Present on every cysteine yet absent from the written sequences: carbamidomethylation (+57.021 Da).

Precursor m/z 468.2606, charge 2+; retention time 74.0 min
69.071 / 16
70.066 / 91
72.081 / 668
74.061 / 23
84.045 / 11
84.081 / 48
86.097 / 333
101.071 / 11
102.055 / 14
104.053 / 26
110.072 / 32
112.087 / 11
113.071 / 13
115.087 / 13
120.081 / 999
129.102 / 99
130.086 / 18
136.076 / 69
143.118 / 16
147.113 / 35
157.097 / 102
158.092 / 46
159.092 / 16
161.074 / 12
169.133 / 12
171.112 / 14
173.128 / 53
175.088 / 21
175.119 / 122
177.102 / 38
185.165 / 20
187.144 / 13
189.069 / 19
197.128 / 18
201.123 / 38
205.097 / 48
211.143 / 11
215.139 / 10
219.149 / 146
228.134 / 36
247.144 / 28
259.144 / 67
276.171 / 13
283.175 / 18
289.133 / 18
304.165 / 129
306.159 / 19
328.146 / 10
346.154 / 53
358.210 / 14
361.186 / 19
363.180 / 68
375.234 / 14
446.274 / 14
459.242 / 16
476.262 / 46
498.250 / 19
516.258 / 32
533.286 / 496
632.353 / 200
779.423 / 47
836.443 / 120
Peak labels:
175.119 → y1 +R
306.159 → y2 +M
363.180 → y3 +G
476.262 → y4 +L
533.286 → y5 +G
632.353 → y6 +V
779.423 → y7 +F
836.443 → y8 +G
157.097 → b2 +VG
304.165 → b3 +F
158.092 → y1-NH3
289.133 → y2-NH3
346.154 → y3-NH3
459.242 → y4-NH3
516.258 → y5-NH3
129.102 → a2
276.171 → a3
143.118 → int(GL-CO)
161.074 → int(GM-CO)
171.112 → int(GL)
177.102 → int(GF-CO)
189.069 → int(GM)
205.097 → int(GF)
219.149 → int(FV-CO)
228.134 → int(GLG)
247.144 → int(FV)
361.186 → int(GFVG)
72.081 → immonium V
86.097 → immonium L/I
104.053 → immonium M
112.087 → immonium R-NH3
120.081 → immonium F
Sequence: VGFVGLGMR - 0.99
Monoisotopic mass: 934.5059 Da | Mass error: +0.8 ppm | Explained intensity: 84% | Bond coverage: 8 of 8 | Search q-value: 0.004

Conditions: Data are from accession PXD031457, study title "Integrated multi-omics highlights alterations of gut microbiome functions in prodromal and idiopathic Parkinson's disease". Conditions of this sample: organism: human gut metagenome; material: feces. The proteins underwent trypsin digestion. MS/MS acquired on Q Exactive HF.